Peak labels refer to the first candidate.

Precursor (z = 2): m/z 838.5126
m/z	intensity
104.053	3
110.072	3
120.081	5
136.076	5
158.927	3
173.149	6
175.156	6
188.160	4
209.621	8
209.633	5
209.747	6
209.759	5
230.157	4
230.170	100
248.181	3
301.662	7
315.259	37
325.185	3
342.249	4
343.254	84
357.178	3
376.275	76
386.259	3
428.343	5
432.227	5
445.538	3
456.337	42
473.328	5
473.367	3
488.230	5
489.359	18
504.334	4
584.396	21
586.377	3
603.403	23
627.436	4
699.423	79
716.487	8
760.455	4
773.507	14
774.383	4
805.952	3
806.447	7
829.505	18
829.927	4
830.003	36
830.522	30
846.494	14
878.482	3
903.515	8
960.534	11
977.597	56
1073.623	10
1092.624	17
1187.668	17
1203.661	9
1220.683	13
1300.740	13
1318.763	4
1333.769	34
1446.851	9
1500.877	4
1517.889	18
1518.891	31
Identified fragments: y1+ +K[+229.1629] at 376.28 | y2+ +I at 489.36 | y3+ +N at 603.40 | y4+ +L at 716.49 | y5+ +G at 773.51 | y6+ +G at 830.52 | y7+ +F at 977.60 | y8+ +D at 1092.62 | y9+ +Q at 1220.68 | y10+ +L at 1333.77 | b1+ +[+229.1629]-I at 343.25 | b2+ +L at 456.34 | b3+ +Q at 584.40 | b4+ +D at 699.42 | b5+ +F at 846.49 | b6+ +G at 903.52 | b7+ +G at 960.53 | b8+ +L at 1073.62 | b9+ +N at 1187.67 | b10+ +I at 1300.74 | y3-NH3+ at 586.38 | y9-NH3+ at 1203.66 | a1+ at 315.26 | a2+ at 428.34 | p-H2O++ at 829.51 | p-NH3++ at 830.00 | int(LQD) at 357.18 | imm F at 120.08 | cleaved tag at 230.17
Candidate: [+229.1629]-ILQDFGGLNIK[+229.1629] [almost certain, 99%]
Monoisotopic mass: 1675.0074 Da
Precursor error: +1.9 ppm
Matched intensity: 80%
Bonds covered: 10 of 10
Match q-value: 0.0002
Protein match: Cytidine deaminase (DQK91_14575, A0A6P1ZG99)
Precursor neutral mass: 1675.011 Da
Order taken from the database: none

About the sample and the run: Sample organism: Oceanidesulfovibrio marinus. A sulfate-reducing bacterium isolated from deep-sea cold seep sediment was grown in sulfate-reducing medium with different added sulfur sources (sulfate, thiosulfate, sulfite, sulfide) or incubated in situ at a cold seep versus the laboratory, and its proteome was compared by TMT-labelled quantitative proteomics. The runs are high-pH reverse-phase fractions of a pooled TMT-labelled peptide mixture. The sample: run type: fraction series; strain: CS1; material: cells. Enzyme: trypsin. MS instrument: Q Exactive Plus | fragmentation: HCD.